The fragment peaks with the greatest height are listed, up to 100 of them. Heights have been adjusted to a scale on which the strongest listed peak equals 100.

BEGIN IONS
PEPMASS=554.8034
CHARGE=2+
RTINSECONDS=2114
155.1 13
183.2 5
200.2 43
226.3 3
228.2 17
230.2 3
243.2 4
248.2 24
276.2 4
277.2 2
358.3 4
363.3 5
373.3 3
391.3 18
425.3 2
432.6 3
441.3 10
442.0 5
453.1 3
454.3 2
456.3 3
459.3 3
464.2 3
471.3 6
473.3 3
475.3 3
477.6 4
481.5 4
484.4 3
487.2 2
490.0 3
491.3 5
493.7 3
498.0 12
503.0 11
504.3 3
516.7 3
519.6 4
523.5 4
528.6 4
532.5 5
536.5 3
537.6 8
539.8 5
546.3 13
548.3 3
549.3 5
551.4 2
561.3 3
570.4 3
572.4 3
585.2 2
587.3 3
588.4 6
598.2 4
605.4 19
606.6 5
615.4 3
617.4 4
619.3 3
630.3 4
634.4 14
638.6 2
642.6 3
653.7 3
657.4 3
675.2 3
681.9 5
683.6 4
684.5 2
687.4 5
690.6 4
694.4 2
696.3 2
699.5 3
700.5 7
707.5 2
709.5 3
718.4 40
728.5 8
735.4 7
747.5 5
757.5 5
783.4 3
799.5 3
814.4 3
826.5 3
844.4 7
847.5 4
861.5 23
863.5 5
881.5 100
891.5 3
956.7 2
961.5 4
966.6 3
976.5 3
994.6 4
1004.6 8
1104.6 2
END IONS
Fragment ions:
248.2  y2
491.3  y4
605.4  y5
718.4  y6
881.5  y7
441.3  y7^2
994.6  y8
498.0  y8^2
228.2  b2
391.3  b3
861.5  b7
230.2  y2-18
473.3  y4-18
587.3  y5-18
588.4  y5-17
700.5  y6-18
373.3  b3-18
728.5  b6-18
844.4  b7-17
200.2  a2
Top hit: NLYINKDTK
Conf.: secure, 99%
Intensity explained: 53%
Bonds covered: 6 of 8
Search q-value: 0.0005
Protein: Succinate--CoA ligase [ADP/GDP-forming] subunit alpha, mitochondrial (SUCLG1, A0A6J0VF83)
Location: 32-40
Neutral mass: 1107.592 Da
Order taken from the database: K6-D7, T8-K9

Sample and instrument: The sample originates from Pogona vitticeps. Proteins were cut into peptides with trypsin. The peptides were measured on Orbitrap Fusion Lumos. MS2 resolution: low (0.5 m/z tolerance).